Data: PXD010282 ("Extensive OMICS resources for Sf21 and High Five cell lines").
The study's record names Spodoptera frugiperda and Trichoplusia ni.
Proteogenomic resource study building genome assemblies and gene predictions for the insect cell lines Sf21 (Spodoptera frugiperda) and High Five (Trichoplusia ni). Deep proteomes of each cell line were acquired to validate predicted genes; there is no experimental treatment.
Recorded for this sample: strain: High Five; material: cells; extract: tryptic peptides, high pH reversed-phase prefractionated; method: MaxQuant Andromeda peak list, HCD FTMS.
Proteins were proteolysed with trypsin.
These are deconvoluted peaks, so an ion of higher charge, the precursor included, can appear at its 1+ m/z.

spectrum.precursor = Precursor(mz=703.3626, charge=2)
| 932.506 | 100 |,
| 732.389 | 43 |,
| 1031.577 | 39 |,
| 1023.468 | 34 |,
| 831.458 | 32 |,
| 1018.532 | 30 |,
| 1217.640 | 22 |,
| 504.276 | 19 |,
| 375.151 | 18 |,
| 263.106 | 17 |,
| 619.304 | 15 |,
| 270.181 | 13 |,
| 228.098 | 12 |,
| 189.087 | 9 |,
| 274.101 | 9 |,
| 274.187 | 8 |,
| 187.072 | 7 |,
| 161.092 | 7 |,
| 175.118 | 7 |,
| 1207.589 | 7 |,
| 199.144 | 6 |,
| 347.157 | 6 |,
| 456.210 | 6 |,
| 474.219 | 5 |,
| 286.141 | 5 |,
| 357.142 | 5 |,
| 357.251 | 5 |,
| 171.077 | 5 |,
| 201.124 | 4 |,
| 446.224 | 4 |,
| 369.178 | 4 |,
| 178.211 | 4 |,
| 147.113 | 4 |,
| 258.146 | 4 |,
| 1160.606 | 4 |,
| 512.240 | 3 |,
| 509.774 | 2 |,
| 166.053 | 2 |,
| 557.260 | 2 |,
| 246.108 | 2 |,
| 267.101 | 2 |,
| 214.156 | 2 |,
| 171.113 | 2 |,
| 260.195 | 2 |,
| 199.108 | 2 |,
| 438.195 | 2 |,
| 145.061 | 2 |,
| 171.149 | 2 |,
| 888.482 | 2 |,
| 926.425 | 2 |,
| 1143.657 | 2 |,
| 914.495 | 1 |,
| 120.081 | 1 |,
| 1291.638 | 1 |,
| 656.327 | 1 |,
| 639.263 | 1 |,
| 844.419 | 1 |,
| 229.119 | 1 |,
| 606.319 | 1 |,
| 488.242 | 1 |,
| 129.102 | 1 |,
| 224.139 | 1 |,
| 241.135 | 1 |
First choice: TSGEVTVIDTEVR (near certain)
Mods: none | Formula: C58H100N16O24 | Theoretical neutral mass: 1404.7096 Da | Error: +0.7 ppm | From protein: Breast cancer type 1 susceptibility protein-like isoform X1 (LOC113497643, A0A7E5VXI2) | Location: 888-900 | Taxon: Trichoplusia ni | Order not shown by the fragments: T1-S2, T10-E11
Peak assignments: 145.061 SG internal, 161.092 a2, 171.077 b2-H2O, 175.118 y1, 187.072 GE internal, 189.087 b2, 201.124 VT internal, 228.098 b3-H2O, 229.119 EV internal, 246.108 b3, 274.101 SGE internal, 274.187 y2, 286.141 GEV internal, 347.157 a4, 357.142 b4-H2O, 375.151 b4, 446.224 a5, 456.210 b5-H2O, 474.219 b5, 504.276 y4, 557.260 b6-H2O, 619.304 y5, 656.327 b7-H2O, 732.389 y6, 831.458 y7, 914.495 y8-H2O, 932.506 y8, 1031.577 y9, 1160.606 y10, 1217.640 y11